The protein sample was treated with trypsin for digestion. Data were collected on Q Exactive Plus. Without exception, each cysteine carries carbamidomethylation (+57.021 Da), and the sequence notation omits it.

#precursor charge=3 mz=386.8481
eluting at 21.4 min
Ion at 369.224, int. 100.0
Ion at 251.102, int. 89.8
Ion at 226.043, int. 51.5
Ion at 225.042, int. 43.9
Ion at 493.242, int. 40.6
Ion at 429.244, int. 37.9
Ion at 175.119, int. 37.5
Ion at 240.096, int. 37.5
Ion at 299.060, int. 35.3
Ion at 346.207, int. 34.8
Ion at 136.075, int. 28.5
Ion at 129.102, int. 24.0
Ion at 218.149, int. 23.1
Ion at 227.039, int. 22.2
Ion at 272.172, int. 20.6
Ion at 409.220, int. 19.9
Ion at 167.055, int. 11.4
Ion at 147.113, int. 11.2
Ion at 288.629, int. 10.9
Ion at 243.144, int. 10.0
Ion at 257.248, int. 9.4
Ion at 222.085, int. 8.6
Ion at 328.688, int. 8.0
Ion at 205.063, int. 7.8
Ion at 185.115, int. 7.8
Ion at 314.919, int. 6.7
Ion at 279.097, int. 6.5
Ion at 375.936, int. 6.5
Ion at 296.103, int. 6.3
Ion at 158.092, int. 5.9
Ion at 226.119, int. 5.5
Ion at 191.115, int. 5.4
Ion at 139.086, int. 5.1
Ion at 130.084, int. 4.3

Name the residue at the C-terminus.
The residue is arginine (R).

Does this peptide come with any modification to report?
Yes, the peptide has phosphorylation on S3.

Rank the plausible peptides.
NKS(ph)PPADPPR
Probability correct: 98%

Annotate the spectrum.
y1-NH3 = 158.092; y1 = 175.119; y3++ = 185.115; b2-NH3 = 226.119; b2 = 243.144; y2 = 272.172; y3 = 369.224; b4-H3PO4 = 409.220

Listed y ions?
y1, y2 and y3.